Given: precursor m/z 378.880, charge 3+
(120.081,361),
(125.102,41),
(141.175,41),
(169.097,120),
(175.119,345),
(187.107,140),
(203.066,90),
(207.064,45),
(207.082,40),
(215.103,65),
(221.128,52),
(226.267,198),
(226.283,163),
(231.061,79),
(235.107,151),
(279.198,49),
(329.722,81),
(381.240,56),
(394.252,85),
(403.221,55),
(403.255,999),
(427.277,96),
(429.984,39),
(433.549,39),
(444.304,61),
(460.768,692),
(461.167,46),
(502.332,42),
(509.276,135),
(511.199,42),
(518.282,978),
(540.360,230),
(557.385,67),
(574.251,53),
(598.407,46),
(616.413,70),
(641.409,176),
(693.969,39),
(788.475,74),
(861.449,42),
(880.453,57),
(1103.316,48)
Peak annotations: 120.081 = imm F | 175.119 = y1 | 187.107 = a2 | 203.066 = DD-CO internal | 215.103 = b2 | 231.061 = DD internal | 279.198 = y4++ | 329.722 = y5++ | 394.252 = y6-H2O++ | 403.255 = y6++ | 427.277 = y3-NH3 | 444.304 = y3 | 460.768 = y7++ | 509.276 = y8-H2O++ | 518.282 = y8++ | 540.360 = y4-NH3 | 557.385 = y4 | 641.409 = y5-NH3 | 788.475 = y6-NH3
Best match: VDDFTLLRR
Assignment confidence: 99%
Not ruled out: nothing close
Mods: none
Molecular formula: C50H83N15O15
Explained intensity: 76%
Bonds covered: 7 of 8
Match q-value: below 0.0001
Neutral mass: 1133.618 Da
Order not fixed by the main ion series: L7-R8

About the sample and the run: Species in the dataset: Synechocystis sp. PCC 6803 and Chlamydomonas reinhardtii. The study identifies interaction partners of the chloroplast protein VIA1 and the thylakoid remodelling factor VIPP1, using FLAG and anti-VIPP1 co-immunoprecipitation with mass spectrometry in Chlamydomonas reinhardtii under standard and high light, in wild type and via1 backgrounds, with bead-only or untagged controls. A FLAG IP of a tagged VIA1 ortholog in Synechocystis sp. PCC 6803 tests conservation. Conditions of this sample: extract: co-immunoprecipitation eluate, in-gel trypsin digest. The protein sample was treated with trypsin for digestion. Acquired with HCD fragmentation.